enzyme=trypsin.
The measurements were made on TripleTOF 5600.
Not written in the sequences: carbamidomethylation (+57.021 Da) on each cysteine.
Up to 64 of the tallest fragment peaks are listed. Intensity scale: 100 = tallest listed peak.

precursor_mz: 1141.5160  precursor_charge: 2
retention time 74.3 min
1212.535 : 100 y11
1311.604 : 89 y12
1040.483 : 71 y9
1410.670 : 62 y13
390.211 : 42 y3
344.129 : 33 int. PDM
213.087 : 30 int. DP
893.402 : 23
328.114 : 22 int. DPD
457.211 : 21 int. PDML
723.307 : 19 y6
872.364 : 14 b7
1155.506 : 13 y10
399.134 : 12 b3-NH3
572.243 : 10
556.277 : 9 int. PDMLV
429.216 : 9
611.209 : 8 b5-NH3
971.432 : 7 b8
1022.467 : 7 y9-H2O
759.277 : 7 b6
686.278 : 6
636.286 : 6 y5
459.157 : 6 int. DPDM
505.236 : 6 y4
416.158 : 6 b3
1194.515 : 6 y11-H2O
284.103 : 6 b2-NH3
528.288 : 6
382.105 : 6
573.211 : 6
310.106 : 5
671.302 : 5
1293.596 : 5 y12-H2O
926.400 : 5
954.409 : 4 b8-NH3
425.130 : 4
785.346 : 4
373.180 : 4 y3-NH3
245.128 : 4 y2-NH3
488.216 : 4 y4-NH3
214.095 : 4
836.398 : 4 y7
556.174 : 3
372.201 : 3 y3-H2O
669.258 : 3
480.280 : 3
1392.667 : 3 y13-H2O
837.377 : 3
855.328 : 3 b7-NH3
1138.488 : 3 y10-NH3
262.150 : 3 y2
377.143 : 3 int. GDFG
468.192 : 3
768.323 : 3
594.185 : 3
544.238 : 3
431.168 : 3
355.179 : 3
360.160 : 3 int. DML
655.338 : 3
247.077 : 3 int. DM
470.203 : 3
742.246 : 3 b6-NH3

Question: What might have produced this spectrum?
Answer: WNDPDMLVVGDFGLSMDQSR
Confidence in the match: 99%
Alternative assignments: n/a

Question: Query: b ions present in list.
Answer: b3, b6, b7 and b8.

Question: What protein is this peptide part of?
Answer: Alpha-galactosidase (LOC110529695, A0A060X3E5), residues 250 to 269.

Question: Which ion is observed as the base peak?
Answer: That peak, m/z 1212.535, is y11: the last 11 residues (GDFGLSMDQSR), charge 1+.